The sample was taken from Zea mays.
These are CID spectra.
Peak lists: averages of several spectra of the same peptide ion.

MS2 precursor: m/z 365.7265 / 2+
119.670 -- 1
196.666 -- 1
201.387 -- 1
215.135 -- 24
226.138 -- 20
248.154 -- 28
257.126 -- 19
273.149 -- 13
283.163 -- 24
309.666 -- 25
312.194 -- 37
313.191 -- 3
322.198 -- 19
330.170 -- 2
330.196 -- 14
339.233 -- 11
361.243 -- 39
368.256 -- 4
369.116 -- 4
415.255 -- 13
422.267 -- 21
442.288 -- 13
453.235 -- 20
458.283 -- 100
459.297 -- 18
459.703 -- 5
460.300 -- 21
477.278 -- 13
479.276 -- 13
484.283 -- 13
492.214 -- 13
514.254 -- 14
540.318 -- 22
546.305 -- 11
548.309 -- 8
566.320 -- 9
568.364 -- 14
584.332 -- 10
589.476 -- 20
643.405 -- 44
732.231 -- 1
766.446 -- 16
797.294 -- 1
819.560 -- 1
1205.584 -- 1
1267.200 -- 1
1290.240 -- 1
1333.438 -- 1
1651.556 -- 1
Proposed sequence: SGKPITK (prob. 98%)
Modified residues: none; Theoretical neutral mass: 729.4385 Da; Share of listed intensity explained: 40%; Bond coverage: 5 of 6; Residues whose order the peaks leave open: G2-K3
Peak identities: 248.15 [y2], 273.15 [b3], 313.19 [y6-18(2+)], 322.20 [y6(2+)], 339.23 [internal KPI], 361.24 [y3], 458.28 [y4], 566.32 [b6-18], 568.36 [y5-18], 584.33 [b6], 643.41 [y6]